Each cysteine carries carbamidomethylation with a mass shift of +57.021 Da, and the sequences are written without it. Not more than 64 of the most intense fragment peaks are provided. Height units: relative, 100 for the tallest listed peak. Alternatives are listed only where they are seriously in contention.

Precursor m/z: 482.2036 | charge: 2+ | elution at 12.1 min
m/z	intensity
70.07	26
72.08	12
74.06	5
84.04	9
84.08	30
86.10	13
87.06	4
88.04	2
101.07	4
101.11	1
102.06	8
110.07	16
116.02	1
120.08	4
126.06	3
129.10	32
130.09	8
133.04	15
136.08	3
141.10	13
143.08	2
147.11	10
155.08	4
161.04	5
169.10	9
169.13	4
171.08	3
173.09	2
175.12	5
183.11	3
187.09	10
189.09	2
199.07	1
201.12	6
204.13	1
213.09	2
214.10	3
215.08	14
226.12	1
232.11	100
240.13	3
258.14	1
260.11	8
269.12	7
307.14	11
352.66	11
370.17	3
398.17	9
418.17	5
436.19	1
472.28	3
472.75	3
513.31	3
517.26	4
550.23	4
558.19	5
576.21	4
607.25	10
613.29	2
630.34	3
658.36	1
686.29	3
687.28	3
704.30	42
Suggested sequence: CVPGNECK, firm, 99%
Modifications: only the fixed ones | Molecular formula: C37H62N12O14S2 | Error: -2.4 ppm | Share of listed intensity explained: 69% | Bonds covered: 6 of 7 | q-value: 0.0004 | Species: Mytilus edulis | Residues the ladder does not order: C1-V2
Identified fragments: Imm-P = 70.07, Imm-V = 72.08, Imm-E-H2O = 84.04, Imm-K-NH3 = 84.08, Imm-N = 87.06, Imm-K = 101.11, Imm-E = 102.06, y1-H2O = 129.10, y1-NH3 = 130.09, a1 = 133.04, y1 = 147.11, int. PG = 155.08, a2 = 232.11, b2 = 260.11, int. PGN = 269.12, y2 = 307.14, y6^2 = 352.66, int. PGNE = 398.17, y3-H2O = 418.17, y3 = 436.19, y4 = 550.23, int. PGNEC = 558.19, y5 = 607.25, y6-H2O = 686.29, y6-NH3 = 687.28, y6 = 704.30

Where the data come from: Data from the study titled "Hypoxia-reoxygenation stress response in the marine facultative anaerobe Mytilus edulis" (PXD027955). The sample derives from Mytilus edulis. Digestive gland mitochondria; Pro-Q Diamond phosphoprotein enrichment; short SDS-PAGE, in-gel reduction, alkylation, trypsin digestion, StageTip cleanup; nano-LC reversed phase ESI-MS/MS on Q Exactive Plus, label-free. Conditions of this sample: material: digestive gland mitochondria; extract: phosphoprotein enrichment; treatment: normoxic control. The protease used was trypsin.